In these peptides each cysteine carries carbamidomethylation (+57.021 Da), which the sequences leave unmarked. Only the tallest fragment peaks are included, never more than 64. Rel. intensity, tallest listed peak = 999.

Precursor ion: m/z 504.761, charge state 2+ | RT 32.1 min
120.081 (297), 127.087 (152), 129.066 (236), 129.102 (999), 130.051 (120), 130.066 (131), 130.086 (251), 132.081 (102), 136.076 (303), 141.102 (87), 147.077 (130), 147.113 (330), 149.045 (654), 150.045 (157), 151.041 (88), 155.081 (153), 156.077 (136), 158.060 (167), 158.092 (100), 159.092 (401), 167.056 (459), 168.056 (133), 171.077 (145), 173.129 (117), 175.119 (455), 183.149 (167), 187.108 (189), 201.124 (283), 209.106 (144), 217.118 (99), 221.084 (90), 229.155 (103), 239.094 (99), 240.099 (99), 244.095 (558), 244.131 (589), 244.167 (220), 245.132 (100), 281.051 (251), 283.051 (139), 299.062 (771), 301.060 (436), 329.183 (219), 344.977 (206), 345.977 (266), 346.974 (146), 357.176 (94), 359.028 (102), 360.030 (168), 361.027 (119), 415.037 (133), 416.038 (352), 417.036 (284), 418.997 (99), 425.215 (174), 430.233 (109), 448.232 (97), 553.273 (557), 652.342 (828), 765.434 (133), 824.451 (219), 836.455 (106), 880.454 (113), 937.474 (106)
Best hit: AGDIVQSYR
Posterior probability: 50%
Close rivals: AGDLVQSYR (50%)
Observed mass: 1007.507 Da
Fragment matches for the first candidate: b2 = 129.07; imm. Y = 136.08; y1-NH3 = 158.09; y1 = 175.12; b3 = 244.10; a4 = 329.18; b4 = 357.18; y3 = 425.22; y4 = 553.27; y5 = 652.34; y7 = 880.45; y8 = 937.47

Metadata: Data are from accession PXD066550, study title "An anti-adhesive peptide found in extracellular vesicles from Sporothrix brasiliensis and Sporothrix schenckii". The sample is from Sporothrix sp. The sample was digested using trypsin. Data were collected with HCD fragmentation on Orbitrap Exploris 480.